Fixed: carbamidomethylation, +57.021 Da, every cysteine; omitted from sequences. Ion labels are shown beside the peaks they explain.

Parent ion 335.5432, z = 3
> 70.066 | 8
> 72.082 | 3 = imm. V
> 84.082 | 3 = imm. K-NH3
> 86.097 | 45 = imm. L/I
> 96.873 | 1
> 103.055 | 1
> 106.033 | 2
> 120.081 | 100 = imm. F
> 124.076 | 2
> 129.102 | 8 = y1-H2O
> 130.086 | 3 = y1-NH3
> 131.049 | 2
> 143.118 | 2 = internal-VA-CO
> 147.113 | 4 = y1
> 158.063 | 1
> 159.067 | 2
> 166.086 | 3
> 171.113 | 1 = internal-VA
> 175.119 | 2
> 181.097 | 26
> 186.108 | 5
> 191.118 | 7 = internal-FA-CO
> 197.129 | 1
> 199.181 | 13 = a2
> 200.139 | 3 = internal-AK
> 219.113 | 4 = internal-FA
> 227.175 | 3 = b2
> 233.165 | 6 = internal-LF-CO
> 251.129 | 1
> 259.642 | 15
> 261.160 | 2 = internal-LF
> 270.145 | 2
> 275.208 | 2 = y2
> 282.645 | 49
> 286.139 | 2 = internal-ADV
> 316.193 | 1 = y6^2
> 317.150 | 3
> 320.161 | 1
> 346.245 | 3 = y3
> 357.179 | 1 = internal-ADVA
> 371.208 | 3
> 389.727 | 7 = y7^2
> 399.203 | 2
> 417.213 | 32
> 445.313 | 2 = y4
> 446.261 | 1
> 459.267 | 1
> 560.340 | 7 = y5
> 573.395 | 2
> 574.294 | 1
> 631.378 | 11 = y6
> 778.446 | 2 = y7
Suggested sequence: LLFADVAKK 0.99
Elemental formula: C48H81N11O12; Calculated mass: 1003.6066 Da; Mass error: +1.1 ppm; Matched intensity: 59%; Cleavages seen: 7 of 8; Observed mass: 1003.608 Da; Residues whose order the peaks leave open: none

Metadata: Enzymatic digestion was performed using trypsin. Run on Q Exactive, fragmented with HCD.